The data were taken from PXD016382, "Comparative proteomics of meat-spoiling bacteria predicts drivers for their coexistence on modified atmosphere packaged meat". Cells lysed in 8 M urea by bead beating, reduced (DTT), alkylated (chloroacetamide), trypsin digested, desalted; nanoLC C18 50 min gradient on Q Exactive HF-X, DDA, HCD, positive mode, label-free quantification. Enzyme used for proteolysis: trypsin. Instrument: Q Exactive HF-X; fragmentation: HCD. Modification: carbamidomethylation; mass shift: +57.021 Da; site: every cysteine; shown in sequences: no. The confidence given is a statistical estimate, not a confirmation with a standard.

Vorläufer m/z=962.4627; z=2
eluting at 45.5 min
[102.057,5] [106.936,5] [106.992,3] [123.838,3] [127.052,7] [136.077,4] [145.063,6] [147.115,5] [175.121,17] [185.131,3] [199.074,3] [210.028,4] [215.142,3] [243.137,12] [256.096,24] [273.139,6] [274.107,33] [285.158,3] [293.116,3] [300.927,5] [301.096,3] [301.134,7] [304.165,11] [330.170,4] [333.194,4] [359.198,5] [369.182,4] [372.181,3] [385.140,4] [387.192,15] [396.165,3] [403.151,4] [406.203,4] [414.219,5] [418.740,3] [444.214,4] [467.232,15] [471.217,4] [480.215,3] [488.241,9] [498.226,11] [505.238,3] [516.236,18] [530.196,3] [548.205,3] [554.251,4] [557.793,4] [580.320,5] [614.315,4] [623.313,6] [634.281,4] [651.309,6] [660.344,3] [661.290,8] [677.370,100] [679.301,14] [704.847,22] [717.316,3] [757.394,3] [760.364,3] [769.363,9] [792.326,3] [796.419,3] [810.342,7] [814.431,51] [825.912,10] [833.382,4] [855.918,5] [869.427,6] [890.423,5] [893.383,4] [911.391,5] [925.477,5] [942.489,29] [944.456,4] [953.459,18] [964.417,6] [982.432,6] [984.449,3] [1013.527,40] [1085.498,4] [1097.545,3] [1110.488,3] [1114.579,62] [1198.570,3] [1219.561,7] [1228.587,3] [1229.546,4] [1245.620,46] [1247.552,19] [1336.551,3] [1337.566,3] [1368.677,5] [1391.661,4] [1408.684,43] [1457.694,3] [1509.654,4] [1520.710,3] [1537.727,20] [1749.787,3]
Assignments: y1 (175.121), y2 (304.165), y3 (467.232), y4 (580.320), y5 (677.370), y6 (814.431), y7 (942.489), y8 (1013.527), y9 (1114.579), y9^2+ (557.793), y10 (1245.620), y10^2+ (623.313), y11 (1408.684), y11^2+ (704.847), y12 (1537.727), y12^2+ (769.363), y13^2+ (825.912), b2 (145.063), b3 (274.107), b4 (387.192), b5 (516.236), b6 (679.301), b7 (810.342), b8 (911.391), b9 (982.432), b10 (1110.488), b11 (1247.552), b13 (1457.694), b15 (1749.787), y5-NH3 (660.344), y6-H2O (796.419), y9-NH3 (1097.545), y10-NH3 (1228.587), y11-NH3 (1391.661), y12-NH3 (1520.710), y12-H2O^2+ (760.364), b2-H2O (127.052), b3-H2O (256.096), b4-H2O (369.182), b5-H2O (498.226), b6-H2O (661.290), b7-H2O (792.326), b8-H2O (893.383), b9-H2O (964.417), b11-H2O (1229.546), a4 (359.198), a5 (488.241), a6 (651.309), a11 (1219.561), precursor-H2O^2+ (953.459), int EL-CO (215.142), int EL (243.137), int EY (293.116), int SEL (330.170), int ELE (372.181), int YMT (396.165), int LEY (406.203), E immonium (102.057), Y immonium (136.077)
Call: GSELEYMTAQHPLYER
ID confidence: 99%
Molecular formula: C84H126N22O28S
Bonds covered: 14 of 15
Source protein: Isoleucine--tRNA ligase (ileS, A0AAW9KAK8)
Residues: 288-303
Organism: Carnobacterium maltaromaticum
Observed mass: 1922.911 Da